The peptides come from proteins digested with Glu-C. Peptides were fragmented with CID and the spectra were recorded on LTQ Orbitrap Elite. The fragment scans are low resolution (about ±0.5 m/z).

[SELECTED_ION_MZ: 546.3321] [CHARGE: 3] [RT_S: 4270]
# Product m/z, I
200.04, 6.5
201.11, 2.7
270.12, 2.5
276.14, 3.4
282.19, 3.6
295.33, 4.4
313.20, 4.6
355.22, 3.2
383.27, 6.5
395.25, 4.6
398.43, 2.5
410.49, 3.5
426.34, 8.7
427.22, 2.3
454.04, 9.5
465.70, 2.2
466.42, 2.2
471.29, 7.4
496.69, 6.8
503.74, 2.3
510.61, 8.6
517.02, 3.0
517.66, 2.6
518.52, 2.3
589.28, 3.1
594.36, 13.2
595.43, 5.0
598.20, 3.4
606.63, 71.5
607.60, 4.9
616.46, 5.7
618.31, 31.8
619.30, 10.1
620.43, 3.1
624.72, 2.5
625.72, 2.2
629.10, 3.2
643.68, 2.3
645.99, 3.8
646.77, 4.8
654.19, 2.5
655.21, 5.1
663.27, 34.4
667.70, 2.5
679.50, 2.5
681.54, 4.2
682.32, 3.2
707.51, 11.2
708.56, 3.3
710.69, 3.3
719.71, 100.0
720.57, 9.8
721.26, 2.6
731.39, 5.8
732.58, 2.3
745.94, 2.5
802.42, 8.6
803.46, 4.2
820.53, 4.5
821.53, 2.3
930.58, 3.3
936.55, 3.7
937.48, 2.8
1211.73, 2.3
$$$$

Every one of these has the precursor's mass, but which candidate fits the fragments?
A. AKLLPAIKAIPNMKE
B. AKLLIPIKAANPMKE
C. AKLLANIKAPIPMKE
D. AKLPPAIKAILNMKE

A, i.e. AKLLPAIKAIPNMKE. Count the b and y ions that match: 19 for A, 13 for B, 12 for C and 8 for D.

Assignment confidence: very high
Explained peaks: 276.14 = y2+ | 618.31 = y5+ | 731.39 = y6+ | 802.42 = y7+ | 930.58 = y8+ | 465.70 = y8++ | 1211.73 = y11+ | 606.63 = y11++ | 663.27 = y12++ | 719.71 = y13++ | 313.20 = b3+ | 426.34 = b4+ | 594.36 = b6+ | 707.51 = b7+ | 454.04 = b9++ | 510.61 = b10++ | 681.54 = b13++ | 427.22 = b4+ isotope | 595.43 = b6+ isotope | 619.30 = y5+ isotope | 708.56 = b7+ isotope | 732.58 = y6+ isotope | 803.46 = y7+ isotope